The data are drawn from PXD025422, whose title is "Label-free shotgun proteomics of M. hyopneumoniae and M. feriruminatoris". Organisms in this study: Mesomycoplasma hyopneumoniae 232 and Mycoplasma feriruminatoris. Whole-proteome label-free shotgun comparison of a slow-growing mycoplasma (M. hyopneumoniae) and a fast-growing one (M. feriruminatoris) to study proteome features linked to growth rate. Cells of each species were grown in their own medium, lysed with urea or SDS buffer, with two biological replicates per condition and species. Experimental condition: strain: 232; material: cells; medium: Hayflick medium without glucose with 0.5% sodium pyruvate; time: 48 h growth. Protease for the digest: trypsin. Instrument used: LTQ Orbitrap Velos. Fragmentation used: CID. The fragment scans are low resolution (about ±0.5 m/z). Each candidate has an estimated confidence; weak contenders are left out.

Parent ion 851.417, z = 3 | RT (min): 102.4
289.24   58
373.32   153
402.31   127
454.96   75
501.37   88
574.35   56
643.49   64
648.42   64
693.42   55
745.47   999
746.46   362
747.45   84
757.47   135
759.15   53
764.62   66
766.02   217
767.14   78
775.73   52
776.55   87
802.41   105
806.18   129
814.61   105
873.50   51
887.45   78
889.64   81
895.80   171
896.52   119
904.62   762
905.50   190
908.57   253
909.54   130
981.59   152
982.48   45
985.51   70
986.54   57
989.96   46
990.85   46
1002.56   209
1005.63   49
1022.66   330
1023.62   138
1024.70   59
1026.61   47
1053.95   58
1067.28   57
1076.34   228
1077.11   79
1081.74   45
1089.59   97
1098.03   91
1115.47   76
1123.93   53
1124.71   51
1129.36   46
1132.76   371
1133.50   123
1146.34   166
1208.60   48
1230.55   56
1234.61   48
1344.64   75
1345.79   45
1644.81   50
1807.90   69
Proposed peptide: MINSQSNNILDNWNYPFVINR
Estimated confidence: almost certain
Other possibilities: nothing close
Monoisotopic mass: 2551.2278 Da
Share of listed intensity explained: 68%
Backbone bonds with an ion: 15 of 20
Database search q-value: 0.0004
Protein match: Lipase-esterase (lip3, Q601F4)
Measured neutral mass: 2551.229 Da
Stretches of unproven order: M1-N3, S6-N7, N8-I9, N20-R21
Assignments:
289.24   58 (y2)
373.32   153 (y6^2+)
402.31   127 (y3)
454.96   75 (y7^2+)
501.37   88 (y4)
574.35   56 (b5)
643.49   64 (b6-H2O)
648.42   64 (y5)
693.42   55 (unassigned)
745.47   999 (y6)
746.46   362 (y6 isotope)
747.45   84 (unassigned)
757.47   135 (unassigned)
759.15   53 (unassigned)
764.62   66 (unassigned)
766.02   217 (b13^2+)
767.14   78 (unassigned)
775.73   52 (unassigned)
776.55   87 (unassigned)
802.41   105 (unassigned)
806.18   129 (unassigned)
814.61   105 (unassigned)
873.50   51 (unassigned)
887.45   78 (unassigned)
889.64   81 (y14^2+)
895.80   171 (unassigned)
896.52   119 (unassigned)
904.62   762 (b15^2+)
905.50   190 (unassigned)
908.57   253 (y7)
909.54   130 (y7 isotope)
981.59   152 (unassigned)
982.48   45 (unassigned)
985.51   70 (b9-NH3)
986.54   57 (unassigned)
989.96   46 (y16^2+)
990.85   46 (unassigned)
1002.56   209 (b9)
1005.63   49 (y8-NH3)
1022.66   330 (y8)
1023.62   138 (y8 isotope)
1024.70   59 (unassigned)
1026.61   47 (b17^2+)
1053.95   58 (y17^2+)
1067.28   57 (b18-H2O^2+)
1076.34   228 (b18^2+)
1077.11   79 (unassigned)
1081.74   45 (unassigned)
1089.59   97 (unassigned)
1098.03   91 (y18^2+)
1115.47   76 (b10)
1123.93   53 (unassigned)
1124.71   51 (unassigned)
1129.36   46 (unassigned)
1132.76   371 (b19^2+)
1133.50   123 (unassigned)
1146.34   166 (unassigned)
1208.60   48 (y9)
1230.55   56 (b11)
1234.61   48 (unassigned)
1344.64   75 (b12)
1345.79   45 (b12 isotope)
1644.81   50 (b14)
1807.90   69 (b15)